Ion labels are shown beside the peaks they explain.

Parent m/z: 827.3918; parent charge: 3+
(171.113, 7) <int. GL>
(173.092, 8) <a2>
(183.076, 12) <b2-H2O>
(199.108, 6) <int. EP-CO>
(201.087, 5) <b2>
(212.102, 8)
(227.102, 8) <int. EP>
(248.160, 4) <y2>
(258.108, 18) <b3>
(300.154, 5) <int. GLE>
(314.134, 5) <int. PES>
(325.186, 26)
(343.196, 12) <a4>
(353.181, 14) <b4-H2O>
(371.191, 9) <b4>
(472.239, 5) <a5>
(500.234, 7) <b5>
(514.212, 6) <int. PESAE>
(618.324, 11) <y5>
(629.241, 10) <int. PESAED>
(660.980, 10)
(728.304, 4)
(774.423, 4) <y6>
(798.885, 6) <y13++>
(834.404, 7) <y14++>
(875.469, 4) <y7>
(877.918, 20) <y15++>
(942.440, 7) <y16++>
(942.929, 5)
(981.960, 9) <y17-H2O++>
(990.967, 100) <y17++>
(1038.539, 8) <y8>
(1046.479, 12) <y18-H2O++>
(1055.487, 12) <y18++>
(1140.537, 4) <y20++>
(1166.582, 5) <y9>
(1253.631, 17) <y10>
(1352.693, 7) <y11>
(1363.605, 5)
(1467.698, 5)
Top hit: EAGLEPESAEDVSQYTRPSWTK
Match probability: 99%
Mods: none
Formula: C107H162N28O40
Calculated mass: 2479.1503 Da
Mass error: +1.3 ppm
Intensity explained: 86%
Backbone bonds with an ion: 16 of 21
Observed mass: 2479.154 Da

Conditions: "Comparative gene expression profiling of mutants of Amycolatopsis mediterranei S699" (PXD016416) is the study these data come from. Organism: Amycolatopsis mediterranei S699. Sample conditions: material: cells. The peptides come from proteins digested with trypsin. Acquired on Q Exactive.